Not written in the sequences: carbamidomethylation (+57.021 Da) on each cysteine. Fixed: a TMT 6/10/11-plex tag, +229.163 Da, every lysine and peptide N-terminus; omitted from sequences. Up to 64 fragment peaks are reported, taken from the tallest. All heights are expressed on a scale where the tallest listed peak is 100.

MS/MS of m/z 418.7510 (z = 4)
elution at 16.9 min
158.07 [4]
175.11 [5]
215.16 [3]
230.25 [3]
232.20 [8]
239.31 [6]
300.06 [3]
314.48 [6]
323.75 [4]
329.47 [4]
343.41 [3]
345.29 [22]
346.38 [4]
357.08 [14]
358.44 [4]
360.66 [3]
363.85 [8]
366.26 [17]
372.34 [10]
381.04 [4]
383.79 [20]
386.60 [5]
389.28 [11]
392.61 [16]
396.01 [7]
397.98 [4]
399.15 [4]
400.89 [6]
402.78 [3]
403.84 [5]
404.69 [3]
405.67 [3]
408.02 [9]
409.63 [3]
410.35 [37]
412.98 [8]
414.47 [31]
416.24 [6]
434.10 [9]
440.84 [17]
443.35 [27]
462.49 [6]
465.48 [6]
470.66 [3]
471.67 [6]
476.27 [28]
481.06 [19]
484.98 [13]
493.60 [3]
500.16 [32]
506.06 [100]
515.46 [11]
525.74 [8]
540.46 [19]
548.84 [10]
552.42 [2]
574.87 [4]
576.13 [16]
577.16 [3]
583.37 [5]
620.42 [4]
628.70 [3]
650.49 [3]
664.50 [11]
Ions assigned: 175.11 is y1 | 232.20 is y2 | 345.29 is y3 | 372.34 is b2++ | 414.47 is precursor-H2O++++ | 416.24 is y4 | 481.06 is b9+++ | 484.98 is b5++ | 500.16 is b10+++ | 548.84 is b6++ | 576.13 is y5 | 577.16 is y5 iso1 | 664.50 is b8++
ID: RKPGAQCALGR, 99%
Explained intensity: 27%; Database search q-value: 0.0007; Species: Mus musculus

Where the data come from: The analysed material came from Mus musculus. Proteolytic enzyme: trypsin. Fragmented by CID. The fragment scans are low resolution (about ±0.5 m/z).